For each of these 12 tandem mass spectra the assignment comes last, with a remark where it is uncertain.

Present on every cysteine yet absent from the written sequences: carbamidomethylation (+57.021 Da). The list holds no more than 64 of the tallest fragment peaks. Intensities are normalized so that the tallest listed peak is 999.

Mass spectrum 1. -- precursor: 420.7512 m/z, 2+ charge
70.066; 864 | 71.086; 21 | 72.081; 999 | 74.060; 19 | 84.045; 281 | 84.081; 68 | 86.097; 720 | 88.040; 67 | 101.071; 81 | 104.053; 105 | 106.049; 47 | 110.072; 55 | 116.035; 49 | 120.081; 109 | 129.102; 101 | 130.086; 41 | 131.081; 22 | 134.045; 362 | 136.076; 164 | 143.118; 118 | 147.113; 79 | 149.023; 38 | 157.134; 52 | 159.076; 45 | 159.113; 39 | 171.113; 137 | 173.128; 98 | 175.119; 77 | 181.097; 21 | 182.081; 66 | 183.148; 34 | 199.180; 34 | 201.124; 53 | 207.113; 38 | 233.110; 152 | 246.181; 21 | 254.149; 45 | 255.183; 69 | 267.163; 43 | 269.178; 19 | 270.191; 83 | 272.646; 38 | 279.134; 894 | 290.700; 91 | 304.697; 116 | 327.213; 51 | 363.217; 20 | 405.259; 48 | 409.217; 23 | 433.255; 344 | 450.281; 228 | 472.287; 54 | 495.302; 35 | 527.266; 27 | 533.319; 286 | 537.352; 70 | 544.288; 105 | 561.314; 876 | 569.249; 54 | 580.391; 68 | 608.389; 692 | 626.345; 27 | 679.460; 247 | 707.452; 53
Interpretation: IGRPIAVD (high)
Monoisotopic mass: 839.4865 Da
Mass error: +1.6 ppm
Explained intensity: 48%
Cleavages seen: 5 of 7
Source protein: Phragmoplastin DRP1C (DRP1C, Q8LF21)
Species: Arabidopsis thaliana
Order not shown by the fragments: I1-G2, P4-I5
Identified fragments: 134.045 is y1, 233.110 is y2, 171.113 is b2, 327.213 is b3, 537.352 is b5, 269.178 is b5++, 608.389 is b6, 304.697 is b6++, 707.452 is b7, 116.035 is y1-H2O, 143.118 is a2, 580.391 is a6, 679.460 is a7, 70.066 is imm. P, 72.081 is imm. V, 86.097 is imm. L/I, 88.040 is imm. D

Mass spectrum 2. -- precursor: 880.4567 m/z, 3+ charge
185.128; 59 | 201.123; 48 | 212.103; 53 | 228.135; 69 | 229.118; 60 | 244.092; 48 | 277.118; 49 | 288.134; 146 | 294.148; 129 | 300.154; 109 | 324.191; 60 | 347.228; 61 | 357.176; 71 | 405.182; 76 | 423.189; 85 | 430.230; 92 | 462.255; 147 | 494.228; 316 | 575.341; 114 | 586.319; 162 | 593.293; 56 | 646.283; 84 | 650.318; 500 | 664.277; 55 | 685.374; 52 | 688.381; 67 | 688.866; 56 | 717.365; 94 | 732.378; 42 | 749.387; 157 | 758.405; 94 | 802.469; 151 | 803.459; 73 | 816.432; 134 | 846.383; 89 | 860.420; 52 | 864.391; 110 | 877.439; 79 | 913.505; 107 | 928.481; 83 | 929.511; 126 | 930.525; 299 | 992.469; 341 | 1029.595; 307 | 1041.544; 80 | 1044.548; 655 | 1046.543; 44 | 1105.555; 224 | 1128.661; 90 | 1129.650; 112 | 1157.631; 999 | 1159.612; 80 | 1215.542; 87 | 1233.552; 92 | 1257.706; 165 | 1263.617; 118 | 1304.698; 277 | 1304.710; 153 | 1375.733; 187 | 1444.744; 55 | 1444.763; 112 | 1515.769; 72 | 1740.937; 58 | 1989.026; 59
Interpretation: IADFGCSIGPNTFEVVQNIIDTVK at M+2 (very high)
Monoisotopic mass: 2636.3156 Da
Explained intensity: 23%
Cleavages seen: 13 of 23
Order not shown by the fragments: I1-A2, F4-C6, S7-I8, G9-T12, N18-I19, T22-K24
Identified fragments: 347.228 is y3, 462.255 is y4, 575.341 is y5, 802.469 is y7, 930.525 is y8, 1029.595 is y9, 1128.661 is y10, 1257.706 is y11, 185.128 is b2, 300.154 is b3, 664.277 is b6, 864.391 is b8, 1233.552 is b12, 913.505 is y8-NH3, 846.383 is b8-H2O, 1215.542 is b12-H2O

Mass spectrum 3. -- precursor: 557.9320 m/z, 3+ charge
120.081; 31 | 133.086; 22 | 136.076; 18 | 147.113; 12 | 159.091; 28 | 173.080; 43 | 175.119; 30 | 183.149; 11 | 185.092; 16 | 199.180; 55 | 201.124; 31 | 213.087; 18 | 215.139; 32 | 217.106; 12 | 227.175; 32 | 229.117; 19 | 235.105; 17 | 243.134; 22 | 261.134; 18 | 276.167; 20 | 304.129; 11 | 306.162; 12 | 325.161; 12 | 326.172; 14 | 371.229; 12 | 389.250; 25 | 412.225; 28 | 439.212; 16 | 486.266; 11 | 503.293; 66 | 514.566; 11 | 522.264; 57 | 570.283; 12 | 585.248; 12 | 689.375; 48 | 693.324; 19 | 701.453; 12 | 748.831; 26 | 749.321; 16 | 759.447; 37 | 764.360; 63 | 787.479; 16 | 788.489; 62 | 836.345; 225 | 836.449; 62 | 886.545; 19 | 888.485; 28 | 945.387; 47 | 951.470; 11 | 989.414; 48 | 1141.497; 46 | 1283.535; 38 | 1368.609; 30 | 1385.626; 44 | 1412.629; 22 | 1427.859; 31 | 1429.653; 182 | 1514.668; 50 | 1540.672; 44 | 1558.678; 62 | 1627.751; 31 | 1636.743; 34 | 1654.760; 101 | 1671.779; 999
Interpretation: LENNVIDFWNITR, carrying a calcium ion in place of two protons (+37.947 Da) at an undetermined site (high)
Identified fragments: 175.119 is y1, 276.167 is y2, 389.250 is y3, 503.293 is y4, 689.375 is y5, 836.449 is y6, 989.414 is y7, 1429.653 is y11, 243.134 is b2, 570.283 is b5, 836.345 is b7, 1283.535 is b10, 486.266 is y4-NH3, 1412.629 is y11-NH3, 1540.672 is y12-H2O, 215.139 is a2, 1671.779 is precursor, 120.081 is imm. F, 159.091 is imm. W

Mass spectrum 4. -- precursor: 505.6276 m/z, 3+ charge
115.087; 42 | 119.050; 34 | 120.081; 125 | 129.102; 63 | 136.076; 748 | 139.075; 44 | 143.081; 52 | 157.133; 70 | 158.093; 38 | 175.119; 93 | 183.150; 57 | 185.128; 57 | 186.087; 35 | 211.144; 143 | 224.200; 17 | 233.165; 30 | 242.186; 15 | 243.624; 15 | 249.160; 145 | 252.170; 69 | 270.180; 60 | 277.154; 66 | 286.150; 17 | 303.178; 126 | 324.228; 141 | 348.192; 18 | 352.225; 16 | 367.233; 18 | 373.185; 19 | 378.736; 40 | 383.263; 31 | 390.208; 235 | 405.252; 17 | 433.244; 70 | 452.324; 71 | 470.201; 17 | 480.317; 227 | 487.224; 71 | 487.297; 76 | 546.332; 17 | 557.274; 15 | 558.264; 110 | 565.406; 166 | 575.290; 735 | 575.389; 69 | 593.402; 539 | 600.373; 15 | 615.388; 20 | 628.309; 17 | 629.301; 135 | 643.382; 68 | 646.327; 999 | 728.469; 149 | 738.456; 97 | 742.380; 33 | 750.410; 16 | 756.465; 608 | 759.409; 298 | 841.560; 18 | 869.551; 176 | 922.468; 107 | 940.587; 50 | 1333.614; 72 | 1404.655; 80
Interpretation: [+27.9949]-KLPLIYLAANSGAR (low)
Identified fragments: 175.119 is y1, 303.178 is y3, 390.208 is y4, 575.290 is y6, 646.327 is y7, 759.409 is y8, 922.468 is y9, 270.180 is b2, 367.233 is b3, 480.317 is b4, 593.402 is b5, 756.465 is b6, 378.736 is b6++, 869.551 is b7, 940.587 is b8, 158.093 is y1-NH3, 286.150 is y3-NH3, 373.185 is y4-NH3, 487.224 is y5-NH3, 243.624 is y5-H2O++, 557.274 is y6-H2O, 558.264 is y6-NH3, 629.301 is y7-NH3, 742.380 is y8-NH3, 252.170 is b2-H2O, 575.389 is b5-H2O, 738.456 is b6-H2O, 129.102 is a1, 242.186 is a2, 452.324 is a4, 565.406 is a5, 728.469 is a6, 115.087 is internal AA-CO, 143.081 is internal AA, 157.133 is internal LA-CO, 183.150 is internal LP-CO, 185.128 is internal LA, 186.087 is internal AN, 211.144 is internal LP, 249.160 is internal IY-CO, 277.154 is internal IY, 324.228 is internal LPL, 348.192 is internal YLA, 600.373 is internal PLIYL, 136.076 is imm. Y

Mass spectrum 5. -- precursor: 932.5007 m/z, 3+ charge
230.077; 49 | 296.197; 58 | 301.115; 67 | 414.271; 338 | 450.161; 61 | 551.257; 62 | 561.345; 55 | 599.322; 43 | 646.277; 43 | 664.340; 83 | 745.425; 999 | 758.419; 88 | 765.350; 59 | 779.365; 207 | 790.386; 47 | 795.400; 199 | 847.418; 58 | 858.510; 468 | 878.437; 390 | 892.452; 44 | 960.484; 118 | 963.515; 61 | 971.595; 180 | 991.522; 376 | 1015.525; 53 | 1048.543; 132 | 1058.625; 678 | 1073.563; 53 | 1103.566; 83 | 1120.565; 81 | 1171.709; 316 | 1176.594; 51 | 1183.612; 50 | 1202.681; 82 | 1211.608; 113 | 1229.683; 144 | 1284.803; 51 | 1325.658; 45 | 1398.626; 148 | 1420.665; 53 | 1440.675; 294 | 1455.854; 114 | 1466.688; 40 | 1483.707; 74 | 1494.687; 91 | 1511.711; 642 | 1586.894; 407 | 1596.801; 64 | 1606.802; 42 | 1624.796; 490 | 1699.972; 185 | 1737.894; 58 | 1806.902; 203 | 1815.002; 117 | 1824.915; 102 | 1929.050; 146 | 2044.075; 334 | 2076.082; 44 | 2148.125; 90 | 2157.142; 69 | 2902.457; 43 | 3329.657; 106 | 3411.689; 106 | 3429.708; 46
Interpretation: ILRED[-18.0106]GEPVGYNDALISILPSFPGIK (low); else ILRE[-18.0106]DGEPVGYNDALISILPSFPGIK (very low); else ILREDGE[-18.0106]PVGYNDALISILPSFPGIK (very low)
Identified fragments (top candidate): 414.271 is y4, 561.345 is y5, 745.425 is y7, 858.510 is y8, 971.595 is y9, 1058.625 is y10, 1171.709 is y11, 1284.803 is y12, 795.400 is b7, 892.452 is b8, 991.522 is b9, 1048.543 is b10, 1211.608 is b11, 1325.658 is b12, 1440.675 is b13, 1511.711 is b14, 1624.796 is b15, 1737.894 is b16, 1824.915 is b17, 2148.125 is b20, 1494.687 is b14-NH3, 1606.802 is b15-H2O, 1806.902 is b17-H2O, 1183.612 is a11, 1596.801 is a15, 230.077 is internal ND, 301.115 is internal NDA, 450.161 is internal GYND, 599.322 is internal PSFPGI

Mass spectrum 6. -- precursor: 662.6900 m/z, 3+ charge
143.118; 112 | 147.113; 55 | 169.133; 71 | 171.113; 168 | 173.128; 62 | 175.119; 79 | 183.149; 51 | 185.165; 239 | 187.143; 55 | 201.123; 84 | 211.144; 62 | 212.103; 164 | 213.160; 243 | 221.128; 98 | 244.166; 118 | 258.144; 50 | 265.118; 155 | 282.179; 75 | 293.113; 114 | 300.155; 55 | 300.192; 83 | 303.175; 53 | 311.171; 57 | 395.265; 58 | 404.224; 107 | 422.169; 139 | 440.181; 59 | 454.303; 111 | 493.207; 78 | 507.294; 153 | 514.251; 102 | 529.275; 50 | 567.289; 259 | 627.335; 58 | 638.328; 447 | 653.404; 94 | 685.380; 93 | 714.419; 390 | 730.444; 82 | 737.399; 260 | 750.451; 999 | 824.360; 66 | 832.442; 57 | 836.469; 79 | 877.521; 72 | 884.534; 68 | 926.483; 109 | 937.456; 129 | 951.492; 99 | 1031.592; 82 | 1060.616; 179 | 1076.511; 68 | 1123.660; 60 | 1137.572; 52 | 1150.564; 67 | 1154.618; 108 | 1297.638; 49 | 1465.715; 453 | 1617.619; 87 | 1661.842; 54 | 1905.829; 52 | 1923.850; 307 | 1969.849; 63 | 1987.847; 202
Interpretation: VISLVASSNYDVVAYTAGR at M+1 (moderate); else VISLVASSN[+0.9840]YDVVAYTAGR (very low)
Identified fragments (top candidate): 175.119 is y1, 303.175 is y3, 404.224 is y4, 567.289 is y5, 638.328 is y6, 737.399 is y7, 836.469 is y8, 951.492 is y9, 213.160 is b2, 300.192 is b3, 282.179 is b3-H2O, 395.265 is b4-H2O, 185.165 is a2, 258.144 is internal VAS

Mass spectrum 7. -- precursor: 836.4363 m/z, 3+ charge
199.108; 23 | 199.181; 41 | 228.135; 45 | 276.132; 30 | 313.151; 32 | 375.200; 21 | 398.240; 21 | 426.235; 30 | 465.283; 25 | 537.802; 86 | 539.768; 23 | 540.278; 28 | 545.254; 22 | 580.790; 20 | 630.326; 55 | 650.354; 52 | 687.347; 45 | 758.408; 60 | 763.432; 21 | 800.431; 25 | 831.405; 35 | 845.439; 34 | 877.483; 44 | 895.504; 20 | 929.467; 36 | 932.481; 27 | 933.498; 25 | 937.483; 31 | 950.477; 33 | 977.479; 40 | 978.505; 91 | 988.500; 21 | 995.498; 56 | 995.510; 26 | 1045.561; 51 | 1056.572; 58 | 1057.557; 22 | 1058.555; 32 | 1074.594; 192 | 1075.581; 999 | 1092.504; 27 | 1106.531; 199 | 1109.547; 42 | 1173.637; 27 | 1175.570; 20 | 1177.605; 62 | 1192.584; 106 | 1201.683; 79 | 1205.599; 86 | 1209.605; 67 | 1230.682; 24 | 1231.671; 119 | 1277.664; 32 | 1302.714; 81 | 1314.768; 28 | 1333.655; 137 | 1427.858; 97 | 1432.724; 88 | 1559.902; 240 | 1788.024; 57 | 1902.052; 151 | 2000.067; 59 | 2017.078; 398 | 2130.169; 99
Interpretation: LKDCLSNFQVAGVPTNIN[+0.9840]FLQK (low); else LKDCLSNFQVAGVPTNINFLQ[+0.9840]K (low)
Identified fragments (top candidate): 650.354 is y5, 763.432 is y6, 877.483 is y7, 1075.581 is y9, 1231.671 is y11, 1302.714 is y12, 630.326 is b5, 831.405 is b7, 1106.531 is b9, 1205.599 is b10, 1333.655 is b12, 1432.724 is b13, 929.467 is b17++, 1057.557 is y9-H2O, 1058.555 is y9-NH3, 545.254 is b9-NH3++, 1177.605 is a10, 199.108 is internal PT, 228.135 is internal QV, 276.132 is internal FQ, 313.151 is internal PTN, 375.200 is internal FQV, 426.235 is internal PTNI

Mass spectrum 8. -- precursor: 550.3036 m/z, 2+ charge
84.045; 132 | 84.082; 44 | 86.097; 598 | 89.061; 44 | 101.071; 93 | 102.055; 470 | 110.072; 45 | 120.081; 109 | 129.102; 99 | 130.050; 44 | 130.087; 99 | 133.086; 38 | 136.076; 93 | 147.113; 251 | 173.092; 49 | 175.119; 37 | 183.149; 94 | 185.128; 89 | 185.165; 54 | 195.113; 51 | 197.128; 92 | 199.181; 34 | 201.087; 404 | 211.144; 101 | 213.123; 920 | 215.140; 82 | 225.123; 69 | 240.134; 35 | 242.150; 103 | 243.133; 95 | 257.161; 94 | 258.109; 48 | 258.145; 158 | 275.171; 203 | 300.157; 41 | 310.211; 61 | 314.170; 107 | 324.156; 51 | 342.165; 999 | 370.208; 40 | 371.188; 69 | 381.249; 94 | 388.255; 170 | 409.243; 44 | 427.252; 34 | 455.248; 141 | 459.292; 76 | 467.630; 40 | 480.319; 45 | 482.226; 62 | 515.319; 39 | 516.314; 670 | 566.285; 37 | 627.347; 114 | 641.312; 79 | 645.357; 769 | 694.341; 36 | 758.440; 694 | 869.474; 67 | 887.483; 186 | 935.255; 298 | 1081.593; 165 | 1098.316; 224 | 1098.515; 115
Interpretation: [+27.9949]-LAELEGALQK (high)
Monoisotopic mass: 1098.5921 Da
Mass error: +0.5 ppm
Explained intensity: 80%
Cleavages seen: 8 of 9
Order not shown by the fragments: L1-A2
Identified fragments: 147.113 is y1, 275.171 is y2, 388.255 is y3, 459.292 is y4, 516.314 is y5, 645.357 is y6, 758.440 is y7, 887.483 is y8, 213.123 is b2, 342.165 is b3, 455.248 is b4, 641.312 is b6, 129.102 is y1-H2O, 130.087 is y1-NH3, 257.161 is y2-H2O, 258.145 is y2-NH3, 627.347 is y6-H2O, 869.474 is y8-H2O, 195.113 is b2-H2O, 324.156 is b3-H2O, 566.285 is b5-H2O, 694.341 is b7-H2O, 185.128 is a2, 314.170 is a3, 427.252 is a4, 173.092 is internal AE-CO, 201.087 is internal AE, 215.140 is internal EL-CO, 225.123 is internal EL-H2O, 242.150 is internal LQ, 243.133 is internal EL, 258.109 is internal EGA, 300.157 is internal LEG, 370.208 is internal GALQ, 84.045 is imm. E-H2O, 84.082 is imm. K-NH3, 86.097 is imm. L/I, 101.071 is imm. Q, 102.055 is imm. E

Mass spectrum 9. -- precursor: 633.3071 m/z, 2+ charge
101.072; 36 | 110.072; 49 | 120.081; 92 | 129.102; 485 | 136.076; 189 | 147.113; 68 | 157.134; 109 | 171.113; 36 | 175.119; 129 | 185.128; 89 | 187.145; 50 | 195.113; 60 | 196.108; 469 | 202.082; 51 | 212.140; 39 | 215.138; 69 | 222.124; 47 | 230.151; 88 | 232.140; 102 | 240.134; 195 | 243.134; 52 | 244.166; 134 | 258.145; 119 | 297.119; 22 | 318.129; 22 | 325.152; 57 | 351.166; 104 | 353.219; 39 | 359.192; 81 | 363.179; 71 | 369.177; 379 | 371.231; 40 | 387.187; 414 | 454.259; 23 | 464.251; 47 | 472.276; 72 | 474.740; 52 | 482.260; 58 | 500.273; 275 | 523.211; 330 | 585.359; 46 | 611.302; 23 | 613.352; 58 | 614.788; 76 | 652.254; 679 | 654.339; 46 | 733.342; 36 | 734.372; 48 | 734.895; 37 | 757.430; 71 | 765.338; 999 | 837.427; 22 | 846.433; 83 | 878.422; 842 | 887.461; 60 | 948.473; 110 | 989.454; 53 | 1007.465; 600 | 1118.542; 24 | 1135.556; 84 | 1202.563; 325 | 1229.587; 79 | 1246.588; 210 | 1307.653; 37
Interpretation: not identified

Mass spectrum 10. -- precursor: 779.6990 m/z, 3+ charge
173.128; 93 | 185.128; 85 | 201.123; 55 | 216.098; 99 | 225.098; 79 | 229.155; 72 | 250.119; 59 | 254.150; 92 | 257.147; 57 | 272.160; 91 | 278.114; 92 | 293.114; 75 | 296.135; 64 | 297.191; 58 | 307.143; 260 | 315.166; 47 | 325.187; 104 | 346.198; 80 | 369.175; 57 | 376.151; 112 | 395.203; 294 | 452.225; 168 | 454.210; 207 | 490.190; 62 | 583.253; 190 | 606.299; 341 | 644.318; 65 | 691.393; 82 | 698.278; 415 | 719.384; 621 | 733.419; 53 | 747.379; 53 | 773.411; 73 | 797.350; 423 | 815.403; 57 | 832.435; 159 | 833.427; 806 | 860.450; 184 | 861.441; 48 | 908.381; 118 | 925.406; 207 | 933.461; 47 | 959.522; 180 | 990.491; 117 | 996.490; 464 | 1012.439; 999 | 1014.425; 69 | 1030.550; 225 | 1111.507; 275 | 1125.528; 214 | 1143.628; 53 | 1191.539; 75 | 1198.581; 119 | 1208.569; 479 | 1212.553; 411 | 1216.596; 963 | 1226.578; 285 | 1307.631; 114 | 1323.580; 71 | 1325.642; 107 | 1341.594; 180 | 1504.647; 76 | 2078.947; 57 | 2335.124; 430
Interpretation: HSAVGPGINYETVSQVDEFCK (very high)
Monoisotopic mass: 2336.0743 Da
Mass error: +0.4 ppm
Explained intensity: 70%
Cleavages seen: 17 of 20
Order not shown by the fragments: H1-S2, P6-G7, C20-K21
Identified fragments: 307.143 is y2, 454.210 is y3, 583.253 is y4, 698.278 is y5, 797.350 is y6, 925.406 is y7, 1012.439 is y8, 1111.507 is y9, 1212.553 is y10, 1341.594 is y11, 1504.647 is y12, 225.098 is b2, 296.135 is b3, 395.203 is b4, 452.225 is b5, 606.299 is b7, 719.384 is b8, 833.427 is b9, 996.490 is b10, 1125.528 is b11, 1226.578 is b12, 1325.642 is b13, 908.381 is y7-NH3, 1323.580 is y11-H2O, 1208.569 is b12-H2O, 1307.631 is b13-H2O, 1198.581 is a12, 173.128 is internal TV-CO, 201.123 is internal TV, 216.098 is internal SQ, 250.119 is internal NY-CO, 254.150 is internal VGP, 278.114 is internal NY, 293.114 is internal YE, 315.166 is internal VSQ, 325.187 is internal AVGP

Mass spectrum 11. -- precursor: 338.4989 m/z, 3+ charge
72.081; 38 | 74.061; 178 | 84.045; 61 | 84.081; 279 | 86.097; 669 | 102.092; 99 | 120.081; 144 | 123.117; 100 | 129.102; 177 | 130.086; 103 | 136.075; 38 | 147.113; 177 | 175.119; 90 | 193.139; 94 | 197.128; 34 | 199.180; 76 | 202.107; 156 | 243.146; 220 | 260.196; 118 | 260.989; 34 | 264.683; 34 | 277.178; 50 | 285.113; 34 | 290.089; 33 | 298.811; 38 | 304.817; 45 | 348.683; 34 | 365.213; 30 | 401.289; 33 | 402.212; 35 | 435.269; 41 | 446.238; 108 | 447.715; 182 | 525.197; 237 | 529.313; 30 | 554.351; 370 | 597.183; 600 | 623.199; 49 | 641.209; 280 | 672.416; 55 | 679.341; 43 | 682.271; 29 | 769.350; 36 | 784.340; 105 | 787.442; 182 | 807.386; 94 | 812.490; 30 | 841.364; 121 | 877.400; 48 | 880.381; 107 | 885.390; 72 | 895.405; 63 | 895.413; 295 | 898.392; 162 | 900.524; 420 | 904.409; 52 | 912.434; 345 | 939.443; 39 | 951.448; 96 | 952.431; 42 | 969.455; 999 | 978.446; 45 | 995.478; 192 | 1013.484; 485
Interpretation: TSEAVDILK with a calcium ion in place of two protons (+37.947 Da) (unlocalised) (high)
Identified fragments: 147.113 is y1, 74.061 is y1++, 260.196 is y2, 348.683 is y6++, 912.434 is y8, 304.817 is y8+++, 641.209 is b6, 129.102 is y1-H2O, 130.086 is y1-NH3, 807.386 is y7-H2O, 895.405 is y8-NH3, 447.715 is y8-H2O++, 623.199 is b6-H2O, 1013.484 is precursor, 72.081 is imm. V, 84.045 is imm. E-H2O, 84.081 is imm. K-NH3, 86.097 is imm. L/I

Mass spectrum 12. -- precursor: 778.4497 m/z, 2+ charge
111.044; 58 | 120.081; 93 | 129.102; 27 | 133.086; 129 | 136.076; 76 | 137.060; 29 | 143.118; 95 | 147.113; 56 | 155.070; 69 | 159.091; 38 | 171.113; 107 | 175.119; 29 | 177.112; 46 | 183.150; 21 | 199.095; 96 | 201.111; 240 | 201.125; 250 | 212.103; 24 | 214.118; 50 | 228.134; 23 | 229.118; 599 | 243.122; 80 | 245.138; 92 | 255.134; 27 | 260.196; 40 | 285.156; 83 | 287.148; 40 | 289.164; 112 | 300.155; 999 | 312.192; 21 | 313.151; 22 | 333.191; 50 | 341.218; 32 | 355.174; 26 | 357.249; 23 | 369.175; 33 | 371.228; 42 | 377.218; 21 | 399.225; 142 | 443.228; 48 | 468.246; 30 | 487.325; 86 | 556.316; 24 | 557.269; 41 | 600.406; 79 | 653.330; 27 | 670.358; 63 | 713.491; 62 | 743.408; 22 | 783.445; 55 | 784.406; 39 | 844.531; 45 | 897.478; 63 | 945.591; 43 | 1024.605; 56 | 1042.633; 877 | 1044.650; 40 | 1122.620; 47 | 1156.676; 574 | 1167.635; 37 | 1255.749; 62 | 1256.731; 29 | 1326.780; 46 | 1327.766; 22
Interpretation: DIAVNPTMLLNLLK at M+1 (very high)
Monoisotopic mass: 1553.8851 Da
Explained intensity: 69%
Cleavages seen: 10 of 13
Order not shown by the fragments: D1-I2, P6-T7, N11-L12
Identified fragments: 147.113 is y1, 260.196 is y2, 487.325 is y4, 600.406 is y5, 713.491 is y6, 844.531 is y7, 1042.633 is y9, 1156.676 is y10, 1255.749 is y11, 1326.780 is y12, 229.118 is b2, 300.155 is b3, 399.225 is b4, 129.102 is y1-H2O, 201.125 is a2, 371.228 is a4, 143.118 is internal AV-CO, 171.113 is internal AV, 212.103 is internal NP, 214.118 is internal VN, 228.134 is internal LN, 285.156 is internal AVN, 313.151 is internal NPT, 341.218 is internal LLN, 556.316 is internal PTMLL, 670.358 is internal PTMLLN

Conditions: The biological material was derived from Arabidopsis thaliana. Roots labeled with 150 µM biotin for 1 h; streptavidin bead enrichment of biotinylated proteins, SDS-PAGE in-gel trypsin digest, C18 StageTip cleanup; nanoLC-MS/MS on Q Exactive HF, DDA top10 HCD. Peptides were generated by digestion with trypsin. Data were collected on Q Exactive HF. These are deconvoluted peaks, so an ion of higher charge, the precursor included, can appear at its 1+ m/z.